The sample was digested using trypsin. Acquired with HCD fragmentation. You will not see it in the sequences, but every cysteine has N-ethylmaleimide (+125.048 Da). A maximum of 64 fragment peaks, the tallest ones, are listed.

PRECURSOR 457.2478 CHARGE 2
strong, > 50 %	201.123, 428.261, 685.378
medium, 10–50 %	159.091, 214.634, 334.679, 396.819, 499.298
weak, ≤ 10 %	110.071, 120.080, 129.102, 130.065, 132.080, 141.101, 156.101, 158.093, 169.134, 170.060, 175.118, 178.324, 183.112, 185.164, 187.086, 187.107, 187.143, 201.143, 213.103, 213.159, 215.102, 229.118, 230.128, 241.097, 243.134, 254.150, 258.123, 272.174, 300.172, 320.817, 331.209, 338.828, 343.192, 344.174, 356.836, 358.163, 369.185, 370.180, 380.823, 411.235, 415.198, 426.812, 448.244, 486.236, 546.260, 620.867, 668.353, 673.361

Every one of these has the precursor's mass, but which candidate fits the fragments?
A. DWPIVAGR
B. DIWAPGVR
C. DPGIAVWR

Candidate B: DIWAPGVR.

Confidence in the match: 0.98
Ion assignments: 175.118 -> y1+, 331.209 -> y3+, 428.261 -> y4+, 214.634 -> y4++, 499.298 -> y5+, 685.378 -> y6+, 343.192 -> y6++, 229.118 -> b2+, 415.198 -> b3+, 486.236 -> b4+, 158.093 -> y1-NH3+, 411.235 -> y4-NH3+, 668.353 -> y6-NH3+, 334.679 -> y6-NH3++, 201.123 -> a2+, 448.244 -> p-H2O++, 230.128 -> internal-WA-CO, 254.150 -> internal-PGV, 258.123 -> internal-WA, 272.174 -> internal-IW-CO, 300.172 -> internal-IW, 159.091 -> immonium W